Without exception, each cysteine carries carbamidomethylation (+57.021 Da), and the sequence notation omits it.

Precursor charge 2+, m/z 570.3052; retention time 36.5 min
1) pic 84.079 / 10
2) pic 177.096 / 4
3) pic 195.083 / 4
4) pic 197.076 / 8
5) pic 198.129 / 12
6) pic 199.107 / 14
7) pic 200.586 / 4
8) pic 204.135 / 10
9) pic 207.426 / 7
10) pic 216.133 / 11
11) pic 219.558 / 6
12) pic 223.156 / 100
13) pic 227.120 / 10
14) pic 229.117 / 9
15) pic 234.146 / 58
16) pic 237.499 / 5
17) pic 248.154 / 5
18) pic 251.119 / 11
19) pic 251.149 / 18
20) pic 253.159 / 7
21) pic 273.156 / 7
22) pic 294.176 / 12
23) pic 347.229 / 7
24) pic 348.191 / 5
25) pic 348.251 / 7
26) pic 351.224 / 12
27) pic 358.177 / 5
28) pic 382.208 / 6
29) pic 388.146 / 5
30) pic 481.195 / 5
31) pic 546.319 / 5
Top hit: HIDDIAGALSK (99%)
Modifications: none
Chemical formula: C49H82N14O17
Share of listed intensity explained: 57%
Precursor neutral mass: 1138.596 Da
Peptide ends: one end was not made by the enzyme
Order not fixed by the main ion series: H1-I2, A6-A8, S10-K11
Fragment ions: 84.079 immonium K-NH3 | 216.133 y2-H2O | 223.156 a2 | 229.117 internal ID | 234.146 y2 | 251.149 b2 | 347.229 y3 | 481.195 b4 | 546.319 y6

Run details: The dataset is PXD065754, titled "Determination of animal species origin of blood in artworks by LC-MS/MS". Sample conditions: extract: tryptic peptide digest. Peptides were produced with trypsin as the protease. Source instrument: timsTOF HT.